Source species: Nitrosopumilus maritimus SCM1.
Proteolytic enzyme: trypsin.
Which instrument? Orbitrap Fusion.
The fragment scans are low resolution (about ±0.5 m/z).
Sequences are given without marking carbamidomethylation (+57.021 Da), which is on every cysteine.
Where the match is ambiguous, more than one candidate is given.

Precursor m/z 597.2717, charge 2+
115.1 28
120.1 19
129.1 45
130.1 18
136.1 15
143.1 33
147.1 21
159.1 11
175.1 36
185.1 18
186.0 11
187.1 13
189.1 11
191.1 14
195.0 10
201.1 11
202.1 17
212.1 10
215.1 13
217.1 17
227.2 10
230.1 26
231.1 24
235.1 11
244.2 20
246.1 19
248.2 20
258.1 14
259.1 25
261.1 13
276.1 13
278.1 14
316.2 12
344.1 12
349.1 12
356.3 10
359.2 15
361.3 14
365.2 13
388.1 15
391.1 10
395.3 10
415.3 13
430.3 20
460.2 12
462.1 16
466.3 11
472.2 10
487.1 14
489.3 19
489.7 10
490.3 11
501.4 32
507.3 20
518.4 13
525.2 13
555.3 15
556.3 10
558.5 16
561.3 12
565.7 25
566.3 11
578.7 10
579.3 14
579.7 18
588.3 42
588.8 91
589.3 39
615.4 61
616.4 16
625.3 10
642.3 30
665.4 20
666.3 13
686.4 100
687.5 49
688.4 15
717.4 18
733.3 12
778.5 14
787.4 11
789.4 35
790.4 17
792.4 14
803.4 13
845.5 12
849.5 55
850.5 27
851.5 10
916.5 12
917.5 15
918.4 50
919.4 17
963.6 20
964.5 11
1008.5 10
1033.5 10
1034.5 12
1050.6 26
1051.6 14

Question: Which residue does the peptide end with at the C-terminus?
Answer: Arginine [R].

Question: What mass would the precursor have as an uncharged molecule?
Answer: In daltons, 1192.529, from (m/z − 1.00728) × 2.

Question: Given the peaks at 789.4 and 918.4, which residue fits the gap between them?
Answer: Measured gap 129.0 versus residue mass 129.0: a match to glutamate (E).

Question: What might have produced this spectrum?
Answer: QFEFSGHADR (prob. 0.99)

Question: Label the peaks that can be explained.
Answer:
175.1 → y1
361.3 → y3
555.3 → y5
642.3 → y6
789.4 → y7
918.4 → y8
276.1 → b2
258.1 → b2-18
259.1 → b2-17
388.1 → b3-17
248.2 → a2
588.8 → precursor-18^2+
120.1 → F immonium
790.4 → y7 13C
919.4 → y8 13C

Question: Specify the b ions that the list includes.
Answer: b2.

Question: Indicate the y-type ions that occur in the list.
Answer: y1, y3, y5, y6, y7 and y8.

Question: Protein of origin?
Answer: Beta-lactamase domain protein (Nmar_1539, A9A4Y1), residues 360 to 369.

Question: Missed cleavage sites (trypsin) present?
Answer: No missed cleavages.